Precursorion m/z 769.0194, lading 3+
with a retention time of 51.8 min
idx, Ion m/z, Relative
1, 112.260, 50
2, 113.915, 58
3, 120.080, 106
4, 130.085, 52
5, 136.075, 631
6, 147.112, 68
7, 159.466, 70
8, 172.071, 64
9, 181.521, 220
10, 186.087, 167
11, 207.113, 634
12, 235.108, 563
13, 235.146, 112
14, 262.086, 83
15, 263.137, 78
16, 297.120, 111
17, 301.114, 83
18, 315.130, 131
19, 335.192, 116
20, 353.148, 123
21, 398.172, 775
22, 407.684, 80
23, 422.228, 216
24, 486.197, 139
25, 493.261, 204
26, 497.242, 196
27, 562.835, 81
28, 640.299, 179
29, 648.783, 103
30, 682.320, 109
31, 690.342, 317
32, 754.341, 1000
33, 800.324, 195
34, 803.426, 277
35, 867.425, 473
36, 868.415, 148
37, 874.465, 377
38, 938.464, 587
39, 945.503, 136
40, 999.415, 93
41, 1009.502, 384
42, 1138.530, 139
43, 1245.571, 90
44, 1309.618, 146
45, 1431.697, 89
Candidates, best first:
  SFYVGQEGQGNEAAINM(ox)ASTSK (99%)
Molecular formula: C96H149N27O37S
Calculated mass: 2304.0328 Da
Precursor mass error: +1.5 ppm
Bonds covered: 14 of 21
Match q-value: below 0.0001
Source protein: Vacuolar ATP synthase subunit d, putative (TGME49_259010, A0A125YPI1)
Organism: Toxoplasma gondii
Residues the ladder does not order: S1-F2, G5-Q6, E7-Q9, G10-E12, T20-S21
Ion assignments:
120.080 → imm(F)
130.085 → y1-NH3
136.075 → imm(Y)
147.112 → y1
172.071 → int GN
186.087 → int GQ
207.113 → a2
235.108 → b2
235.146 → int YV-CO
262.086 → int NM(ox)
263.137 → int YV
297.120 → int GQE-H2O
301.114 → int GNE
315.130 → int GQE
335.192 → y3
398.172 → b3
422.228 → y4
493.261 → y5
497.242 → b4
640.299 → y6
682.320 → b6
690.342 → y7-CH4SO
754.341 → y7
803.426 → y8-CH4SO
867.425 → y8
874.465 → y9-CH4SO
938.464 → y9
945.503 → y10-CH4SO
1009.502 → y10
1309.618 → y13

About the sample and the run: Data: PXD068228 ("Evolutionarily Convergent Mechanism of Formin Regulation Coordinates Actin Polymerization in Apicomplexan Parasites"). The specimen is from Toxoplasma gondii ME49. Conditions of this sample: strain: ME49; extract: in-gel tryptic digest. Proteolysis: trypsin. These spectra were measured on Orbitrap Eclipse.